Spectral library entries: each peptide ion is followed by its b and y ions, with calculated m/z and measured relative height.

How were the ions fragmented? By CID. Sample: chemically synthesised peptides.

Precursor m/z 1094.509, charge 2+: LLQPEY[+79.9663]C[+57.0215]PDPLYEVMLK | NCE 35
355.2340 2 b3
391.2374 2 y3
490.3058 1 y4
581.3293 2 b5
619.3484 2 y5
782.4117 3 y6
824.3590 3 b6
917.3956 100 y14^2
981.4249 11 y15^2
984.3896 4 b7
992.5485 10 y8
1037.9669 1 y16^2
1081.4424 1 b8
1107.5754 1 y9
1196.4694 5 b9
1204.6282 6 y10
1364.6588 8 y11
1406.6062 2 b11
1607.6885 4 y12
1698.7122 1 b13
1833.7839 11 y14

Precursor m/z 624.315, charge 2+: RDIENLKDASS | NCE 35
193.0819 3 y2
272.1353 18 b2
379.1460 2 y4
385.2194 11 b3
435.2456 4 b7^2
488.7509 2 y9^2
492.7591 72 b8^2
507.2409 18 y5
514.2620 44 b4
528.2776 85 b9^2
571.7936 28 b10^2
628.3049 12 b5
734.3679 7 y7
741.3890 100 b6
869.4839 52 b7
976.4946 8 y9
984.5109 12 b8
1055.5480 3 b9

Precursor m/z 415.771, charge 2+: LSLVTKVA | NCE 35
189.1234 14 y2
201.1234 47 b2
314.2074 15 b3
315.7129 33 y6^2
317.2183 9 y3
321.7129 5 b6^2
359.2289 4 y7^2
371.2471 59 b7^2
514.3235 6 b5
517.3344 65 y5
630.4185 100 y6
642.4185 30 b6
717.4505 18 y7
741.4869 46 b7

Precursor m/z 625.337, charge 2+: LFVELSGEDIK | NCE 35
260.1969 7 y2
261.1598 33 b2
360.2282 12 b3
375.2238 8 y3
489.2708 22 b4
504.2664 7 y4
561.2878 48 y5
568.7953 4 y10^2
602.3548 31 b5
648.3199 70 y6
689.3868 20 b6
746.4083 3 b7
761.4039 44 y7
875.4509 8 b8
890.4465 60 y8
989.5150 100 y9
990.4778 45 b9
1103.5619 11 b10
1136.5834 4 y10

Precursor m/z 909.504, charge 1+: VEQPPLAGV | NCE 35
454.2296 2 b4
456.2816 4 y5
553.3344 100 y6
664.3665 13 b6
681.3930 14 y7
735.4036 65 b7
792.4250 9 b8

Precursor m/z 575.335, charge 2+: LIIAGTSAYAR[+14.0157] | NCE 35
189.1346 3 y1
227.1754 40 b2
260.1717 7 y2
340.2595 32 b3
341.6796 2 y6^2
411.2966 41 b4
423.2350 22 y3
462.2509 74 y9^2
468.3181 15 b5
494.2722 24 y4
518.7929 4 y10^2
569.3657 2 b6
581.3042 18 y5
656.3978 10 b7
682.3519 26 y6
727.4349 9 b8
739.3734 100 y7
810.4105 66 y8
890.4982 5 b9
923.4945 81 y9
961.5353 6 b10

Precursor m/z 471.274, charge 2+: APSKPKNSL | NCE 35
169.0972 8 b2
219.1339 4 y2
256.1292 5 b3
305.1896 1 b6^2
333.1768 2 y3
343.7134 2 y6^2
362.2110 4 b7^2
384.2242 10 b4
387.2294 13 y7^2
405.7271 17 b8^2
435.7558 100 y8^2
461.2718 2 y4
558.3246 48 y5
609.3719 7 b6
686.4196 8 y6
723.4148 3 b7
773.4516 30 y7
870.5043 2 y8